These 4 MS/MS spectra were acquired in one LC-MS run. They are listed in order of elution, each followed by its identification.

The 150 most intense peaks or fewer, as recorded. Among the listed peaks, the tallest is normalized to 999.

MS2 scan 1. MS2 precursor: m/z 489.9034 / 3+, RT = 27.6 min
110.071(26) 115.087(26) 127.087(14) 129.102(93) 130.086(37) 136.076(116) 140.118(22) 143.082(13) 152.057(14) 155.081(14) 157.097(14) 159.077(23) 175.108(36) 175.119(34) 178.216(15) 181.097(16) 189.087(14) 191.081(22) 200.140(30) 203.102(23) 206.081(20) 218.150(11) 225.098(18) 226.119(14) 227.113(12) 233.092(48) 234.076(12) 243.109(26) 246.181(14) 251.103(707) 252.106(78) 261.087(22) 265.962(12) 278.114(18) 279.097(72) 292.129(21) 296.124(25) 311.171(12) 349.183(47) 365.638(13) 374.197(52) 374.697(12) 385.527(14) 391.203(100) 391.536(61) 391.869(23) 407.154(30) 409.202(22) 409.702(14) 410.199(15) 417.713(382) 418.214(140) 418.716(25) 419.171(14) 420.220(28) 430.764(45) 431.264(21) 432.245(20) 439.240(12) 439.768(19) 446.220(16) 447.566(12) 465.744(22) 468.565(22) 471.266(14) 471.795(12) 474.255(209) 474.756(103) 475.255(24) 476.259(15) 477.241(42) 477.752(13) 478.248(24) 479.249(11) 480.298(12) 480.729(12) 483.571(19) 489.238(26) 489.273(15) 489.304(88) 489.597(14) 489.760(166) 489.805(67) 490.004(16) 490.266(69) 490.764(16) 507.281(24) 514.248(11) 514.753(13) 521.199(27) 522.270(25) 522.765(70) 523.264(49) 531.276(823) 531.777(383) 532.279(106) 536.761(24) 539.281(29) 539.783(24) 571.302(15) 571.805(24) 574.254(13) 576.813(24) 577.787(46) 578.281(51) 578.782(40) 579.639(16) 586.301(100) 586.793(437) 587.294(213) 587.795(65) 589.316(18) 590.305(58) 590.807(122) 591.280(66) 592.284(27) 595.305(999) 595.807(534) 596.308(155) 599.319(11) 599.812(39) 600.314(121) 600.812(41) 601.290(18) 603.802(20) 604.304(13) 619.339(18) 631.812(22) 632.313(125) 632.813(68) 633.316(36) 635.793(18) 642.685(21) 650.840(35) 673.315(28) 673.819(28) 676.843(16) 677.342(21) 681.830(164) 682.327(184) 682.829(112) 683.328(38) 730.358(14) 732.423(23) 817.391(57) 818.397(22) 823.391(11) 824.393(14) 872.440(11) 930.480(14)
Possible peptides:
1. DYQNISRNGASSR	0.99
Elemental formula: C58H94N22O23
Calculated monoisotopic mass: 1466.6862 Da
Precursor error: +1.5 ppm
Share of listed intensity explained: 66%
Source protein: Acyloxyacyl hydrolase (AOAH, P28039)
Marked peaks: 175.119: y1, 349.183: y3, 420.220: y4, 477.241: y5, 591.280: y6, 374.197: y7²⁺, 417.713: y8²⁺, 474.255: y9²⁺, 531.276: y10²⁺, 595.305: y11²⁺, 676.843: y12²⁺, 279.097: b2, 407.154: b3, 521.199: b4, 574.254: y6-NH3, 730.358: y7-NH3, 817.391: y8-NH3, 409.202: y8-NH3²⁺, 930.480: y9-NH3, 465.744: y9-NH3²⁺, 522.270: y10-H2O²⁺, 522.765: y10-NH3²⁺, 586.301: y11-H2O²⁺, 586.793: y11-NH3²⁺, 261.087: b2-H2O, 251.103: a2, 159.077: internal-AS, 243.109: internal-QN, 292.129: internal-YQ, 471.266: internal-NISR, 136.076: immonium Y, 252.106: a2+i, 374.697: y7²⁺+i, 409.702: y8-NH3²⁺+i, 418.214: y8²⁺+i, 418.716: y8²⁺+2i, 474.756: y9²⁺+i, 475.255: y9²⁺+2i, 478.248: y5+i, 479.249: y5+2i, 523.264: y10-NH3²⁺+i, 531.777: y10²⁺+i, 532.279: y10²⁺+2i, 587.294: y11-NH3²⁺+i, 587.795: y11-NH3²⁺+2i, 592.284: y6+i, 595.807: y11²⁺+i, 596.308: y11²⁺+2i, 677.342: y12²⁺+i, 818.397: y8-NH3+i

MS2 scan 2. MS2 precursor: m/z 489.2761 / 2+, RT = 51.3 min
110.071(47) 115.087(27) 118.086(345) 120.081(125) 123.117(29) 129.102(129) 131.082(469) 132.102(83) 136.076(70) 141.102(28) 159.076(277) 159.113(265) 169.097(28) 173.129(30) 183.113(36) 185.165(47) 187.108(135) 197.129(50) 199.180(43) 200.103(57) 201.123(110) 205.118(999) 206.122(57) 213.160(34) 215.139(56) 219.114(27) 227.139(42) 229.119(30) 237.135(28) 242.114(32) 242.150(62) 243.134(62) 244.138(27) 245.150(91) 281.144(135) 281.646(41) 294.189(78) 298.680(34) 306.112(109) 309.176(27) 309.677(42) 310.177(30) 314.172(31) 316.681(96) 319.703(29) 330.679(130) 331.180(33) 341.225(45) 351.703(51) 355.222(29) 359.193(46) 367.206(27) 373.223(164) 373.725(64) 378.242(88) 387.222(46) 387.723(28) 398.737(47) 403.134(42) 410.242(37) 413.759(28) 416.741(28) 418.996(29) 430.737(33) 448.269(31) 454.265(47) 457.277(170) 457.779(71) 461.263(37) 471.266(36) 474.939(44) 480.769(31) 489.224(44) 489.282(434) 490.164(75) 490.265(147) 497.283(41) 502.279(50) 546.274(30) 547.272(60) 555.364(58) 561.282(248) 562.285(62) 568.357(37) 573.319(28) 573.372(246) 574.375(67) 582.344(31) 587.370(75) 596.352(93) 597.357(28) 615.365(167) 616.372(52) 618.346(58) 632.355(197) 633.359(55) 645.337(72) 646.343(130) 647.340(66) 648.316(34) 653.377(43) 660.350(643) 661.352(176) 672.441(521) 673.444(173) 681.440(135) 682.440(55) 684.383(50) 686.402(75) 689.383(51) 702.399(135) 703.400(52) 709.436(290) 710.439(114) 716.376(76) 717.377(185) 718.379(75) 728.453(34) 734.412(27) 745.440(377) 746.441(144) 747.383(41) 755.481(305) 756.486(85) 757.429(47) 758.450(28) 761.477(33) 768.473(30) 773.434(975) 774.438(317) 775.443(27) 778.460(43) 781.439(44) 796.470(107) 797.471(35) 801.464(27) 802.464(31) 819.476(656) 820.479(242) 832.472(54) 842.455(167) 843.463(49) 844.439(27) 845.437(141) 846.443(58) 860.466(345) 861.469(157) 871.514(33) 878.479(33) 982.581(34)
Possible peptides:
1. SAM[Oxidation]VRVISV	0.99
Elemental formula: C41H76N12O13S
Calculated monoisotopic mass: 976.5376 Da
Precursor error: +0.1 ppm
Share of listed intensity explained: 65%
Source protein: Enhancer of mRNA-decapping protein 4 (EDC4, Q6P2E9)
Marked peaks: 118.086: y1, 205.118: y2, 573.372: y5, 672.441: y6, 819.476: y7, 410.242: y7²⁺, 159.076: b2, 306.112: b3, 561.282: b5, 281.144: b5²⁺, 660.350: b6, 330.679: b6²⁺, 773.434: b7, 387.222: b7²⁺, 860.466: b8, 430.737: b8²⁺, 187.108: y2-H2O, 555.364: y5-H2O, 755.481: y7-CH4SO, 801.464: y7-H2O, 378.242: y7-CH4SO²⁺, 242.114: b3-CH4SO, 497.283: b5-CH4SO, 596.352: b6-CH4SO, 709.436: b7-CH4SO, 796.470: b8-CH4SO, 842.455: b8-H2O, 131.082: a2, 632.355: a6, 745.440: a7, 832.472: a8, 457.277: precursor-CH4SO²⁺, 173.129: internal-IS-CO, 183.113: internal-IS-H2O, 185.165: internal-VI-CO, 201.123: internal-IS, 213.160: internal-VI, 502.279: internal-M[Oxidation]VRV, 206.122: y2+i, 281.646: b5²⁺+i, 331.180: b6²⁺+i, 387.723: b7²⁺+i, 457.779: precursor-CH4SO²⁺+i, 562.285: b5+i, 574.375: y5+i, 597.357: b6-CH4SO+i, 633.359: a6+i, 661.352: b6+i, 673.444: y6+i, 710.439: b7-CH4SO+i, 746.441: a7+i, 756.486: y7-CH4SO+i, 774.438: b7+i, 775.443: b7+2i, 797.471: b8-CH4SO+i, 820.479: y7+i, 843.463: b8-H2O+i, 861.469: b8+i

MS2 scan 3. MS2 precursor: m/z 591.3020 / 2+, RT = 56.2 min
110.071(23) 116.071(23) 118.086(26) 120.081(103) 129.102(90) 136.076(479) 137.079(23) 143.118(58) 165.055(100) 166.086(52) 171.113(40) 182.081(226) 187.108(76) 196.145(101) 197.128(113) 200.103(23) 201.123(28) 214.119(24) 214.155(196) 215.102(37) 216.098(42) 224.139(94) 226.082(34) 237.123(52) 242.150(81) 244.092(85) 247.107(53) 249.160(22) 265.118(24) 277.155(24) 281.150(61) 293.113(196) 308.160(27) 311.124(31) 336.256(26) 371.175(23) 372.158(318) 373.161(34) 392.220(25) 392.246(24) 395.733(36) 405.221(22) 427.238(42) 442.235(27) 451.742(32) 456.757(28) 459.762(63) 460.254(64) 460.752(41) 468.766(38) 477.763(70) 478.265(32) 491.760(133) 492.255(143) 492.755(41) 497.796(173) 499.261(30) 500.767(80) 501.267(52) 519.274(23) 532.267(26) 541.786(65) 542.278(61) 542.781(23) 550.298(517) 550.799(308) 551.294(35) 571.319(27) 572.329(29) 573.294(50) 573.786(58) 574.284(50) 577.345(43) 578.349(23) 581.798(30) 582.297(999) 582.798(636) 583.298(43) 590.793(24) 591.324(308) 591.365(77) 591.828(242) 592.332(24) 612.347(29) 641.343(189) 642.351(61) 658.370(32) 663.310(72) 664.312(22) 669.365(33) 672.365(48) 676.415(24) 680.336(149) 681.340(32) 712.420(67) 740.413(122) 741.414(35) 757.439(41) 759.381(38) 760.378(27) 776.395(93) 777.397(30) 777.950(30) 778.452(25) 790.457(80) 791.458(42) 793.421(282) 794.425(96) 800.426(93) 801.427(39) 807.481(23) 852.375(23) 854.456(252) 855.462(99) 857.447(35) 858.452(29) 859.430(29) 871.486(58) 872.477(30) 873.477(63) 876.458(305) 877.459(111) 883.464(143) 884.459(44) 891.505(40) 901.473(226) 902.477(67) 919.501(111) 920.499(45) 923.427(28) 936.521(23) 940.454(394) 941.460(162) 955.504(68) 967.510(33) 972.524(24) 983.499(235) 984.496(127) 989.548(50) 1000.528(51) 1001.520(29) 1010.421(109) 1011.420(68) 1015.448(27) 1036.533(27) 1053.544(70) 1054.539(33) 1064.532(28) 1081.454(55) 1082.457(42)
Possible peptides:
1. QLM[Oxidation]LRVNEY	0.99
Elemental formula: C51H84N14O16S
Calculated monoisotopic mass: 1180.5910 Da
Precursor error: -1.4 ppm
Share of listed intensity explained: 56%
Source protein: V-type proton ATPase subunit H (ATP6V1H, Q9UI12)
Marked peaks: 182.081: y1, 311.124: y2, 680.336: y5, 793.421: y6, 940.454: y7, 1053.544: y8, 242.150: b2, 658.370: b5, 757.439: b6, 871.486: b7, 1000.528: b8, 500.767: b8²⁺, 293.113: y2-H2O, 663.310: y5-NH3, 776.395: y6-NH3, 876.458: y7-CH4SO, 923.427: y7-NH3, 989.548: y8-CH4SO, 224.139: b2-H2O, 371.175: b3-H2O, 372.158: b3-NH3, 641.343: b5-NH3, 740.413: b6-NH3, 807.481: b7-CH4SO, 854.456: b7-NH3, 427.238: b7-H2O²⁺, 936.521: b8-CH4SO, 983.499: b8-NH3, 491.760: b8-H2O²⁺, 492.255: b8-NH3²⁺, 214.155: a2, 972.524: a8, 582.297: precursor-H2O²⁺, 214.119: internal-VN, 216.098: internal-NE-CO, 226.082: internal-NE-H2O, 244.092: internal-NE, 499.261: internal-RVNE, 136.076: immonium Y, 137.079: immonium Y+i, 373.161: b3-NH3+i, 492.755: b8-NH3²⁺+i, 501.267: b8²⁺+i, 582.798: precursor-H2O²⁺+i, 583.298: precursor-H2O²⁺+2i, 642.351: b5-NH3+i, 664.312: y5-NH3+i, 681.340: y5+i, 741.414: b6-NH3+i, 777.397: y6-NH3+i, 794.425: y6+i, 855.462: b7-NH3+i, 877.459: y7-CH4SO+i, 941.460: y7+i, 984.496: b8-NH3+i, 1054.539: y8+i
Probably co-isolated: DVSRLTQTYV (2+, m/z 591.31): 118.086: y1, 215.102: b2, 281.150: y2, 571.319: b5, 672.365: b6, 800.426: b7, 901.473: b8, 1064.532: b9

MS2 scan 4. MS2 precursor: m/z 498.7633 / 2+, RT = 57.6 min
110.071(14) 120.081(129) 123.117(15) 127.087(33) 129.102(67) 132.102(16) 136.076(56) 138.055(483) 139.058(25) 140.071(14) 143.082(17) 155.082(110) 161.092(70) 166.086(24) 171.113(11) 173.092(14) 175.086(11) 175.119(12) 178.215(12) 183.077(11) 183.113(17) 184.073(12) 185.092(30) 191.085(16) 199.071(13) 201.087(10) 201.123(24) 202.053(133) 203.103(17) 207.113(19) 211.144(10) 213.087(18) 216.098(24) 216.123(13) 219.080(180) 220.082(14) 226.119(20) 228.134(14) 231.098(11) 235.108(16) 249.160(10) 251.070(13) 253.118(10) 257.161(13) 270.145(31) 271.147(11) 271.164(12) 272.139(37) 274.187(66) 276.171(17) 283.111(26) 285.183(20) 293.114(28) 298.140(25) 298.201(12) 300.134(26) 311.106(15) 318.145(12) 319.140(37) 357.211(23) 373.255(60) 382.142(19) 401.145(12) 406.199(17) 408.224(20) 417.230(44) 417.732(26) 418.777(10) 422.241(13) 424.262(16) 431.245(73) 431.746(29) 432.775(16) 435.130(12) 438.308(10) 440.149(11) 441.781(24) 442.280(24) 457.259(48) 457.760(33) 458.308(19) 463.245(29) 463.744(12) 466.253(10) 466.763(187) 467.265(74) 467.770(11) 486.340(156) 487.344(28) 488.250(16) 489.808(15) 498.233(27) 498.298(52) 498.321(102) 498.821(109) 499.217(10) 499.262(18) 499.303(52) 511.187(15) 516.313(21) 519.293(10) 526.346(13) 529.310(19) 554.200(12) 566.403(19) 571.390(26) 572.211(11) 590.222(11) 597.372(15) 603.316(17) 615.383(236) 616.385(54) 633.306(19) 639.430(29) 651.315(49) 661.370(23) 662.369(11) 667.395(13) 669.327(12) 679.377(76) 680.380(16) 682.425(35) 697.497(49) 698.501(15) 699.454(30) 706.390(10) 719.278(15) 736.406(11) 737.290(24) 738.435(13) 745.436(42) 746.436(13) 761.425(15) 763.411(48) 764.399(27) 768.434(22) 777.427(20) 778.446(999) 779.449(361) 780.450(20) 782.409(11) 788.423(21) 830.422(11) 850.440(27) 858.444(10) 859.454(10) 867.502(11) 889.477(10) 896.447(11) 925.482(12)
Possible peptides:
1. AM[Oxidation]YELVRV	0.99
Elemental formula: C44H73N11O13S
Calculated monoisotopic mass: 995.5110 Da
Precursor error: +1.0 ppm
Share of listed intensity explained: 46%
Source protein: V-type proton ATPase catalytic subunit A (ATP6V1A, P38606)
Marked peaks: 274.187: y2, 373.255: y3, 486.340: y4, 615.383: y5, 778.446: y6, 925.482: y7, 463.245: y7²⁺, 219.080: b2, 382.142: b3, 511.187: b4, 257.161: y2-NH3, 597.372: y5-H2O, 761.425: y6-NH3, 431.245: y7-CH4SO²⁺, 155.082: b2-CH4SO, 318.145: b3-CH4SO, 191.085: a2, 466.763: precursor-CH4SO²⁺, 406.199: internal-YEL, 440.149: internal-M[Oxidation]YE, 136.076: immonium Y, 220.082: b2+i, 431.746: y7-CH4SO²⁺+i, 463.744: y7²⁺+i, 467.265: precursor-CH4SO²⁺+i, 467.770: precursor-CH4SO²⁺+2i, 487.344: y4+i, 616.385: y5+i, 779.449: y6+i, 780.450: y6+2i

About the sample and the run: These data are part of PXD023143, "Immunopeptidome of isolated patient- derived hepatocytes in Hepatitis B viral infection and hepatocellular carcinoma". Sample organism: Homo sapiens. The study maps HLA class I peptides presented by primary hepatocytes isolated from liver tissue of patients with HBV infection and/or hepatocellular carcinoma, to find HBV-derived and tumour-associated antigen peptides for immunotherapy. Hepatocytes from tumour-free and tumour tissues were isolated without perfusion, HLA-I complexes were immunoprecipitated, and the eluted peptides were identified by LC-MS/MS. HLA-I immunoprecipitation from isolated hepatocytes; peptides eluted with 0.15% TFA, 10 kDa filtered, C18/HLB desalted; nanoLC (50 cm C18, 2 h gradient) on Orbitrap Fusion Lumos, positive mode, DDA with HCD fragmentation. Conditions of this sample: extract: HLA-I bound peptides (immunoprecipitation). No protease digestion was performed before the peptides were measured. Acquisition: HCD on Orbitrap Fusion Lumos.